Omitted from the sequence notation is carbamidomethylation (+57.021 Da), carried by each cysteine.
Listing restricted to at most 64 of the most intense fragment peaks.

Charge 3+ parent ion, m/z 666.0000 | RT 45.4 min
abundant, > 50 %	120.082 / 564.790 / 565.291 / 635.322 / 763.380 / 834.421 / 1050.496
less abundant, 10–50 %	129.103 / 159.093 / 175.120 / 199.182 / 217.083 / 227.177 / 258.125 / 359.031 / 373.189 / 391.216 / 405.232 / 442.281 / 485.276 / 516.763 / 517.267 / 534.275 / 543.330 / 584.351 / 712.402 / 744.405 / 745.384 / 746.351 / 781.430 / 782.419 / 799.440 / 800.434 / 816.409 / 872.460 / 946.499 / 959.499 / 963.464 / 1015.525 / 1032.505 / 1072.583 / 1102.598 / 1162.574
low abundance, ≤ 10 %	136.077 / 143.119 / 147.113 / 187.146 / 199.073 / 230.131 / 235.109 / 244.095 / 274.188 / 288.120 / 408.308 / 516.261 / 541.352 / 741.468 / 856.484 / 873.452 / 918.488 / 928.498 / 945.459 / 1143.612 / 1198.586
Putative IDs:
1. KLNEVQSFSEAQTEMVR (prob. 90%)
Modified residues: none
Molecular formula: C84H138N24O30S
Share of listed intensity explained: 60%
From protein: Endosome-associated-trafficking regulator 1 (ENTR1, Q96C92)
Protein positions: 284-300
Order not shown by the fragments: K1-E4
Explained peaks: y1 = 175.120; y2 = 274.188; y3 = 405.232; y4 = 534.275; y5 = 635.322; y6 = 763.380; y7 = 834.421; y8 = 963.464; y9 = 1050.496; b4 = 485.276; b5 = 584.351; b6 = 712.402; b7 = 799.440; b8 = 946.499; b9++ = 517.267; b10 = 1162.574; y4-H2O = 516.261; y6-NH3 = 746.351; y6-H2O++ = 373.189; y7-H2O = 816.409; y8-H2O = 945.459; b7-H2O = 781.430; b7-NH3 = 782.419; b7-H2O++ = 391.216; b8-H2O = 928.498; b9-H2O = 1015.525; SE-H2O internal = 199.073; SE internal = 217.083; SF internal = 235.109; NE internal = 244.095; SEA internal = 288.120; imm. F = 120.082

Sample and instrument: Biological source: Homo sapiens. Proteolysis: trypsin. The fragmentation method was HCD.